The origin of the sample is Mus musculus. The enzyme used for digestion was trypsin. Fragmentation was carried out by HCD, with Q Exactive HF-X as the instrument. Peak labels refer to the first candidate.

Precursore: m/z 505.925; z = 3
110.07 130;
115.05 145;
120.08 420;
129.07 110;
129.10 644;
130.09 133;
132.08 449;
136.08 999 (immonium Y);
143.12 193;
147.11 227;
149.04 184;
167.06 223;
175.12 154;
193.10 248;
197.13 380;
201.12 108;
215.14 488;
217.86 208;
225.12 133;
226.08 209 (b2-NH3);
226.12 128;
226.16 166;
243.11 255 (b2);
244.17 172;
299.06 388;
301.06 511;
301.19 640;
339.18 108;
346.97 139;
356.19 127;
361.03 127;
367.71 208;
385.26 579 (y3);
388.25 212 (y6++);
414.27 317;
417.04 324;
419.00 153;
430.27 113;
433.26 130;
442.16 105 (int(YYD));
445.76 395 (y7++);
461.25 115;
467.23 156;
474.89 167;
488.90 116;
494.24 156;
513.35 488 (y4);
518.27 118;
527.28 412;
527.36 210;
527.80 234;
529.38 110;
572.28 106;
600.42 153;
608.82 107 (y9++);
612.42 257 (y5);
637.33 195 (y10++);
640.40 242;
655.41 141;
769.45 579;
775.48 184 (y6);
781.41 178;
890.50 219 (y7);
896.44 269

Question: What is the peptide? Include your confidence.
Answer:
1. NQGYYDYVKPRL [99%]

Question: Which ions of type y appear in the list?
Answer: y3, y4, y5, y6, y7, y9 and y10.

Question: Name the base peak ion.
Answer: Assignment for m/z 136.08: immonium Y, i.e. the immonium ion of tyrosine.

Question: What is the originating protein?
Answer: 2-oxoglutarate dehydrogenase complex component E1 (Ogdh, Q60597), residues 962 to 973.

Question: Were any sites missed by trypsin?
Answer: 1 missed, following R11.